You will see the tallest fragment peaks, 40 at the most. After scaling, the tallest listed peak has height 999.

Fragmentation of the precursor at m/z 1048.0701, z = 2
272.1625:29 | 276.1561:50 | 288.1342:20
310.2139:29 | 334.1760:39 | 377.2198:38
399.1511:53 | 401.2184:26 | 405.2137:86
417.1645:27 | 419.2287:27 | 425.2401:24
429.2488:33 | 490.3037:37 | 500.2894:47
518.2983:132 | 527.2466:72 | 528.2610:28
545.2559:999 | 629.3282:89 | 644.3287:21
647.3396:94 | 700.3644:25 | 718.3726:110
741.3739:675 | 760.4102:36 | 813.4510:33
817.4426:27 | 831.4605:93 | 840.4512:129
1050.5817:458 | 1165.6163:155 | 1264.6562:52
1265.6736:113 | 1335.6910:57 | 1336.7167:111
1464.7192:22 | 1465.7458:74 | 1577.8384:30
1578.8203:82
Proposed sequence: IASFVLEAVDPIVPVPGDEK
Probability: 0.95
Alternatives: IASFVELAVDPIVPVPGDEK [0.05]
The peaks leave doubt about the order of one residue pair.
Theoretical neutral mass: 2094.1249 Da | Backbone bonds with an ion: 12 of 19 | Protein match: Uncharacterized protein (SMACR_03141, A0A8S8ZUA6) | Protein's organism: Sordaria macrospora | Observed mass: 2094.126 Da | Stretches of unproven order: I1-S3, L6-E7, P11-I12, P16-D18, E19-K20
Assigned peaks, taking the likeliest candidate: 272.16 b3 | 276.16 y2 | 310.21 internal PIV | 334.18 internal SFV | 399.15 internal PGDE | 401.22 b4-H2O | 405.21 internal ASFV | 419.23 b4 | 425.24 internal VDPI | 490.30 a5 | 500.29 b5-H2O | 518.30 b5 | 527.25 y5-H2O | 545.26 y5 | 644.33 y6 | 741.37 y7 | 760.41 b7 | 813.45 b8-H2O | 831.46 b8 | 840.45 y8 | 1050.58 y10 | 1165.62 y11 | 1264.66 y12 | 1335.69 y13 | 1577.84 y15

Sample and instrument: This one is from Sordaria macrospora. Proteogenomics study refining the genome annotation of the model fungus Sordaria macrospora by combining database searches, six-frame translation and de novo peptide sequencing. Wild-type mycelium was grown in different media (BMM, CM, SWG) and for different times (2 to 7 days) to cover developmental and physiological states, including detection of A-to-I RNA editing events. The sample: strain: R19027 (wild type); genotype: wild type; genome: PRJNA391581; material: mycelium; time: 7 days; medium: BMM liquid medium; method: trypsin digestion, pH 8. Enzymatic digestion was performed using trypsin.